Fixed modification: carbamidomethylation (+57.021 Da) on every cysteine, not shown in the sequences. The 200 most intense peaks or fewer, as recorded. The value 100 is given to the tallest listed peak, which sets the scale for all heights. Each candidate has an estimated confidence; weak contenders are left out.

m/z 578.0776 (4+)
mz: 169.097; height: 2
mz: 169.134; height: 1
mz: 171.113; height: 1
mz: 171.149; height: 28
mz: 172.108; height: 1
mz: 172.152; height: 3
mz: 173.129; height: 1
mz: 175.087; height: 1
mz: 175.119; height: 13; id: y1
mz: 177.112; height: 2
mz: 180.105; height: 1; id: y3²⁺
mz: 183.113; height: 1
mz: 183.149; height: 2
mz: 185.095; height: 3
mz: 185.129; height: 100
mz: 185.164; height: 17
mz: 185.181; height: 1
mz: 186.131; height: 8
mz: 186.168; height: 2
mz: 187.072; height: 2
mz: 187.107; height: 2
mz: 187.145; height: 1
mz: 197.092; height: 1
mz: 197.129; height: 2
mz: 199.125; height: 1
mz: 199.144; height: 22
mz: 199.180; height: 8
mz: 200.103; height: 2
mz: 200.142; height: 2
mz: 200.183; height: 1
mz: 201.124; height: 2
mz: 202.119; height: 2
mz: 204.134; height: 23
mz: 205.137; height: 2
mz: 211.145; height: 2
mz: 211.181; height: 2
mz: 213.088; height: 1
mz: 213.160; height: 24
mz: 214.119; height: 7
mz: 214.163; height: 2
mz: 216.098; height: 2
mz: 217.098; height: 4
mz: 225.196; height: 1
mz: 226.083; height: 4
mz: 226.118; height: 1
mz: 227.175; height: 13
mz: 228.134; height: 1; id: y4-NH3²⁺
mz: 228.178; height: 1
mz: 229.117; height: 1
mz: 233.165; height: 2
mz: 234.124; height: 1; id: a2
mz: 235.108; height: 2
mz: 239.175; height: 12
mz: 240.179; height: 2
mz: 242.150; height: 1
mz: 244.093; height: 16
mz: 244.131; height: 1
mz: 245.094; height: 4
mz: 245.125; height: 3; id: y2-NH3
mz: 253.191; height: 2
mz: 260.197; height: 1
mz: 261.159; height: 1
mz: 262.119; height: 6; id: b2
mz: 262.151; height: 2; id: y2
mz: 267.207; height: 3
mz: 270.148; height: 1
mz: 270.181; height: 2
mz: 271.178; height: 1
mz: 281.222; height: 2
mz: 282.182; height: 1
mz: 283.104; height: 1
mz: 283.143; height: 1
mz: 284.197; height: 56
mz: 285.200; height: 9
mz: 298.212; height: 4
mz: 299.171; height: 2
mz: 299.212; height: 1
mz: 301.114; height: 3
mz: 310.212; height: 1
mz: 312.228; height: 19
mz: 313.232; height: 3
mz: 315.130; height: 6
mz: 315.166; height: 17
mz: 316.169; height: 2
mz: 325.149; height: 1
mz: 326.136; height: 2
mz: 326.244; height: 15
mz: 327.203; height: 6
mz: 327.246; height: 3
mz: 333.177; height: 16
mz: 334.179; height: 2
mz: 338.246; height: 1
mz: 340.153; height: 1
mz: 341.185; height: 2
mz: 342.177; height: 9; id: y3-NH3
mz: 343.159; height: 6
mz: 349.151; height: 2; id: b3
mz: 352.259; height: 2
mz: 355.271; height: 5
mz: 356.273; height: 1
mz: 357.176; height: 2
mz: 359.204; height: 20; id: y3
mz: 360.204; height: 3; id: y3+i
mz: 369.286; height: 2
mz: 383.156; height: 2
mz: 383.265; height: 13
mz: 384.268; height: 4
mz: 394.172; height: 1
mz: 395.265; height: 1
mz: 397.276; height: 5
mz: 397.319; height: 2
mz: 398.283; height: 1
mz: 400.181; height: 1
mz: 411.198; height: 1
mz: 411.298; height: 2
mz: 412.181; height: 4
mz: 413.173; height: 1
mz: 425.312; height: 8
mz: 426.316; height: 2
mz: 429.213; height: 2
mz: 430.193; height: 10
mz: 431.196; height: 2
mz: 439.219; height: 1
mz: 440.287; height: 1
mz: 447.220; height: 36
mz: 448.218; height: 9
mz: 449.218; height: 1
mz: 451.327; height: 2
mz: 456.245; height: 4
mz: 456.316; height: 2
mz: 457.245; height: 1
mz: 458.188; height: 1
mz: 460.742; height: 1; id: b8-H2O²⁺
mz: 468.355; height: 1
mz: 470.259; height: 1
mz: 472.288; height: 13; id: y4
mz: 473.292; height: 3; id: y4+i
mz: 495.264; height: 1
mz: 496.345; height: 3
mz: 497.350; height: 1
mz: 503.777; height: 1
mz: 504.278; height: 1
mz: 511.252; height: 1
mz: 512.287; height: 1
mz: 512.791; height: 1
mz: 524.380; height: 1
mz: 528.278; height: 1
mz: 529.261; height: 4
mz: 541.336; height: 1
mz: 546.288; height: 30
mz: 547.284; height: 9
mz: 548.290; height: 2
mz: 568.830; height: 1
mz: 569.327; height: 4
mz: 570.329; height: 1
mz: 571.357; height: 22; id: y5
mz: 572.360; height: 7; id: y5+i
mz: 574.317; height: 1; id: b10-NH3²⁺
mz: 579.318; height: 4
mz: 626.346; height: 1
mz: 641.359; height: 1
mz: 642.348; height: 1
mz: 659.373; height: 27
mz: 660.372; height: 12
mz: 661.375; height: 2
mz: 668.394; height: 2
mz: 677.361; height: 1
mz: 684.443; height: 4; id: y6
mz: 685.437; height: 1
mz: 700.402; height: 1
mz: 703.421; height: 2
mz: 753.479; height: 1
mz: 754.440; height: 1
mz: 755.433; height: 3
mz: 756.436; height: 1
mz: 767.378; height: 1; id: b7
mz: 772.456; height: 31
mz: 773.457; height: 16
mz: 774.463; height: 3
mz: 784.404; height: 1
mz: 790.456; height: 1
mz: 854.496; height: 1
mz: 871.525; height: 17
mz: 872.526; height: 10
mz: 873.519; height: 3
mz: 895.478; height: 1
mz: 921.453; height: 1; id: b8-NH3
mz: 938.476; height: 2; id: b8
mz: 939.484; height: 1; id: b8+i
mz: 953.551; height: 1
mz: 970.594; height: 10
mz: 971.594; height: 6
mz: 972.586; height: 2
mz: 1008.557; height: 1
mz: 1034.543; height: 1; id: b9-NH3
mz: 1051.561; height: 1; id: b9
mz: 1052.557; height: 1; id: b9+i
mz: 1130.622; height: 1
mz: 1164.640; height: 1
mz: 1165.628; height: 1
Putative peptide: FNSPLAHK[Carbamyl]IIAGADFIVIPSR
Match probability: 0.40

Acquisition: The proteins were cleaved with trypsin. Precursor fragmentation: HCD.